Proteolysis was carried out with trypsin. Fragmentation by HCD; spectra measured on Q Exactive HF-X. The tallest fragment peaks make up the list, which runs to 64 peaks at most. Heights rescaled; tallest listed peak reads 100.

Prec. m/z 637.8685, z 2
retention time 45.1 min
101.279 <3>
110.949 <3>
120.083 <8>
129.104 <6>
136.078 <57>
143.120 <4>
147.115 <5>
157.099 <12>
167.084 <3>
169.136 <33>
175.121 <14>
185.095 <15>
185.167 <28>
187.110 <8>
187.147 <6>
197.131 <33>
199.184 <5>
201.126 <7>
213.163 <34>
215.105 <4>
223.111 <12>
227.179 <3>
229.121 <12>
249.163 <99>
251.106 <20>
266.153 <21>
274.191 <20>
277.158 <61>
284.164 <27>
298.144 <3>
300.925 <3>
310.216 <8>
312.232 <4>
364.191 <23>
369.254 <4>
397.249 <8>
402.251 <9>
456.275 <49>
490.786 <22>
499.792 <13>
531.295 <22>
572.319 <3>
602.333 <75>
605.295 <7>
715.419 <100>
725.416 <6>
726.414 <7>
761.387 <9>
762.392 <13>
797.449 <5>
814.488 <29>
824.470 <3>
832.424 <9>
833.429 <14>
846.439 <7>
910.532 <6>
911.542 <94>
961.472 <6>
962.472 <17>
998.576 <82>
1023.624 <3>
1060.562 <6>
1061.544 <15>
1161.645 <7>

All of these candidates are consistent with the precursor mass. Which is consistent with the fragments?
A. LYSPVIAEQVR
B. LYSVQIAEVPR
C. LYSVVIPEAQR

It's A: LYSPVIAEQVR. Tally of matched b and y ions: 14 for A, 8 for B and 8 for C.

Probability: 99%
Fragment annotation:
175.121,y1+
274.191,y2+
402.251,y3+
531.295,y4+
602.333,y5+
715.419,y6+
814.488,y7+
911.542,y8+
456.275,y8++
998.576,y9+
499.792,y9++
1161.645,y10+
277.158,b2+
364.191,b3+
490.786,y9-H2O++
572.319,y10-H2O++
249.163,a2+
157.099,int SP-CO
167.084,int SP-H2O
169.136,int PV-CO
185.095,int SP
197.131,int PV
223.111,int YS-CO
251.106,int YS
266.153,int SPV-H2O
284.164,int SPV
310.216,int PVI
397.249,int SPVI
136.078,Y immonium
Probable second peptide in the scan: VLVEAGVSEDVR (2+), giving b2+ 213.163, b3+ 312.232, y5+ 605.295, y7+ 761.387, y8+ 832.424, y9+ 961.472